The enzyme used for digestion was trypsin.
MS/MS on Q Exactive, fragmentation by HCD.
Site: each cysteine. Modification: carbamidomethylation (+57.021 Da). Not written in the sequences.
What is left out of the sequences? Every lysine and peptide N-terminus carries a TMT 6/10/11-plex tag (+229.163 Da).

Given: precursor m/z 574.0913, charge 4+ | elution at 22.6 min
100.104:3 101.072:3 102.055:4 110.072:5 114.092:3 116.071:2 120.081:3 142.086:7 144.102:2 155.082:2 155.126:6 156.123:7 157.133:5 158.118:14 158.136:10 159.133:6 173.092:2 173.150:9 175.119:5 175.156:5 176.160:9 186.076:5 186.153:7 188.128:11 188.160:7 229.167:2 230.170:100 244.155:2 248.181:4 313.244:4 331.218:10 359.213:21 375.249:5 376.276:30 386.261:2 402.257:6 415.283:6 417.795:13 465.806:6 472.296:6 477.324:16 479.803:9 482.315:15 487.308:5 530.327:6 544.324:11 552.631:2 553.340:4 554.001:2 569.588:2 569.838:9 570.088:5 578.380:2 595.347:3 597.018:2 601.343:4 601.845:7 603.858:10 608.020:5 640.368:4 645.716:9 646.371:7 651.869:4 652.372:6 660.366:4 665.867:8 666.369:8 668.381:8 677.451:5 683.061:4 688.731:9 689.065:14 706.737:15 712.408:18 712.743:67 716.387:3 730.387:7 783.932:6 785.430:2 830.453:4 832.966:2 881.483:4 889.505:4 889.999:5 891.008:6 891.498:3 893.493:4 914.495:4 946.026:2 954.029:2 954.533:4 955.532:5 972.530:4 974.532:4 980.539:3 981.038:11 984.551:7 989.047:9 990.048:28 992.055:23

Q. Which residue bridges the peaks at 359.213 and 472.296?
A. Here the gap is 113.083, a match for leucine or isoleucine (L/I) with its residue mass of 113.084.

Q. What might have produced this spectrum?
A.
#1 ELKEENEEKTK [very strong]

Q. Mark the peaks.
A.
m/z 102.055: Imm-E
m/z 230.170: whole tag
m/z 331.218: a1
m/z 359.213: b1
m/z 376.276: y1
m/z 415.283: b3^2
m/z 417.795: y3^2
m/z 472.296: b2
m/z 477.324: y2
m/z 479.803: b4^2
m/z 482.315: y4^2
m/z 544.324: b5^2
m/z 569.588: precursor-18^4
m/z 569.838: precursor-17^4
m/z 570.088: precursor-17^4 iso1
m/z 595.347: y6-17^2
m/z 601.343: b6^2
m/z 603.858: y6^2
m/z 608.020: y9^3
m/z 645.716: y10^3
m/z 665.867: b7^2
m/z 666.369: b7^2 iso1
m/z 668.381: y7^2
m/z 730.387: b8^2